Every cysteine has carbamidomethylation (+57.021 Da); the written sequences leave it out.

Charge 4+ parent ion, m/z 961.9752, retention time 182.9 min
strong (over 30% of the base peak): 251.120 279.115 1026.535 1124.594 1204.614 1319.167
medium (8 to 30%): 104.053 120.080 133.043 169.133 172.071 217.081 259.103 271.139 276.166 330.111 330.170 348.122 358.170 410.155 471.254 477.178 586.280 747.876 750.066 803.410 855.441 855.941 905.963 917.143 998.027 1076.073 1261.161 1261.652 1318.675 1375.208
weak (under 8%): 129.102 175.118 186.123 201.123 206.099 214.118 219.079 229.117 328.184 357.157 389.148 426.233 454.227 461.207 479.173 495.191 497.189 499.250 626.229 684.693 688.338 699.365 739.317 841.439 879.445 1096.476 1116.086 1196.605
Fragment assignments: 175.118 y1 +R, 276.166 y2 +T, 688.338 y5 +PWE, 747.876 y12^2+, 855.441 y14^2+ +SK, 905.963 y15^2+ +T, 998.027 y17^2+ +AL, 1026.535 y18^2+ +G, 684.693 y18^3+, 1076.073 y19^2+ +V, 1124.594 y20^2+ +P, 750.066 y20^3+, 1204.614 y21^2+ +C, 803.410 y21^3+, 1261.161 y22^2+ +I, 1318.675 y23^2+ +D, 879.445 y23^3+, 1375.208 y24^2+ +I, 917.143 y24^3+, 279.115 b2 +MF, 410.155 b3 +M, 497.189 b4 +S, 626.229 b5 +E, 739.317 b6 +L, 1096.476 b10, 1116.086 y20-17^2+, 479.173 b4-18, 251.120 a2, 172.071 internal GN, 186.123 internal NV-28, 201.123 internal LS, 214.118 internal NV, 217.081 internal SE, 219.079 internal MS, 229.117 internal ID, 259.103 internal SGN, 271.139 internal GNV, 328.184 internal VID, 330.111 internal MSE-18, 348.122 internal MSE, 357.157 internal CPV, 358.170 internal SGNV, 389.148 internal DIC, 461.207 internal MSEL, 495.191 internal FMSE, 104.053 immonium M, 120.080 immonium F, 133.043 immonium C(cam), 855.941 y14^2+ iso1, 1261.652 y22^2+ iso1, 1319.167 y23^2+ iso1
Call: MFMSELSGNVIDICPVGALTSKPYAFTARPWETR (prob. 99%)
Mods: only the fixed ones
Formula: C172H266N44O50S3
Theoretical neutral mass: 3843.8787 Da
Matched intensity: 89%
Bonds covered: 19 of 33
Protein match: NADH-ubiquinone oxidoreductase 75 kDa subunit, mitochondrial (Ndufs1, Q91VD9)
Position in protein: 213-246
Protein's organism: Mus musculus
Observed mass: 3843.872 Da

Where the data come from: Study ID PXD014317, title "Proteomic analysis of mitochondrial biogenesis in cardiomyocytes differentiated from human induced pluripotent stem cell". The study's record names Homo sapiens and Mus musculus. The sample: material: heart; time: adult (90 days); extract: mitochondria-enriched protein extract. The proteins were cleaved with trypsin. MS/MS acquired on Q Exactive.